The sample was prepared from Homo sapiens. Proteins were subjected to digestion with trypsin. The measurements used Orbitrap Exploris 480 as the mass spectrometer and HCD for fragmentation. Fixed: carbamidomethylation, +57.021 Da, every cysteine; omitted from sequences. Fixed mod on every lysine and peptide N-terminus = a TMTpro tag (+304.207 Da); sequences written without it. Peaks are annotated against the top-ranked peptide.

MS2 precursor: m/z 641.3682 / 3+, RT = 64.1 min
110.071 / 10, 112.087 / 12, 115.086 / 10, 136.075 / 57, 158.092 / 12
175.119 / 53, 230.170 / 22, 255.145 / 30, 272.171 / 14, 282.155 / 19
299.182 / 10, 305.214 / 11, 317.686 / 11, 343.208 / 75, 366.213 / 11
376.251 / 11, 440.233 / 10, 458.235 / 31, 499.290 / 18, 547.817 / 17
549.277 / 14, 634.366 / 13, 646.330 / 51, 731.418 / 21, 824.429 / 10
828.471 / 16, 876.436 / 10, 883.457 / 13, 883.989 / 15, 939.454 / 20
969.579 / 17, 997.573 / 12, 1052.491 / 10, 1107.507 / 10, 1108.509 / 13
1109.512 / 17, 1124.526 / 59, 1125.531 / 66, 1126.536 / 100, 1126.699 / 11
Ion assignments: [(175.119, "y1"), (272.171, "y2"), (634.366, "y6"), (317.686, "y6(2+)"), (731.418, "y7"), (366.213, "y7(2+)"), (828.471, "y8"), (997.573, "b7"), (499.290, "b7(2+)"), (547.817, "b8(2+)"), (158.092, "y1-NH3"), (255.145, "y2-NH3"), (969.579, "a7"), (112.087, "imm. R-NH3"), (305.214, "whole tag")]
Possible identities:
* ERAPPAAPPPPPAPPR (prob. 0.90)
Modified residues: only the fixed ones; Calculated mass: 1921.0859 Da; Precursor mass error: -1.6 ppm; Share of listed intensity explained: 28%; Bonds covered: 6 of 15; Protein match: Protein FAM171A2 (FAM171A2, A8MVW0); Order taken from the database: E1-A7, P11-P14